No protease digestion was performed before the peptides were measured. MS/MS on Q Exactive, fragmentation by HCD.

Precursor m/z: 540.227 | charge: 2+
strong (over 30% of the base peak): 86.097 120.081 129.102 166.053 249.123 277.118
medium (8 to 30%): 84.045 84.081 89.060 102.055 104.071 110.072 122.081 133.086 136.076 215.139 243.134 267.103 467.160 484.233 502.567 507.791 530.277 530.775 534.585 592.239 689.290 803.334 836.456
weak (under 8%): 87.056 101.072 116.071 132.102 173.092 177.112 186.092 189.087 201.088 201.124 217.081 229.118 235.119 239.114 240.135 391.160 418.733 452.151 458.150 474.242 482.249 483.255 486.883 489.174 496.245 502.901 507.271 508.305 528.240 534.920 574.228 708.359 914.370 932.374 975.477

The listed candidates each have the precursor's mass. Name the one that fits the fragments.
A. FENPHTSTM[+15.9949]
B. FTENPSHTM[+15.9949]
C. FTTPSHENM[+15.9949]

The answer is A. b and y ions matched: 8 for A, 4 for B and 3 for C.

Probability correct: 99%
Interpreted peaks: 166.053 y1, 267.103 y2, 592.239 y5, 689.290 y6, 803.334 y7, 932.374 y8, 277.118 b2, 391.160 b3, 528.240 y5-CH4SO, 574.228 y5-H2O, 914.370 y8-H2O, 249.123 a2, 189.087 int(TS), 235.119 int(PH), 239.114 int(HT), 84.045 imm(E-H2O), 87.056 imm(N), 102.055 imm(E), 110.072 imm(H), 120.081 imm(F)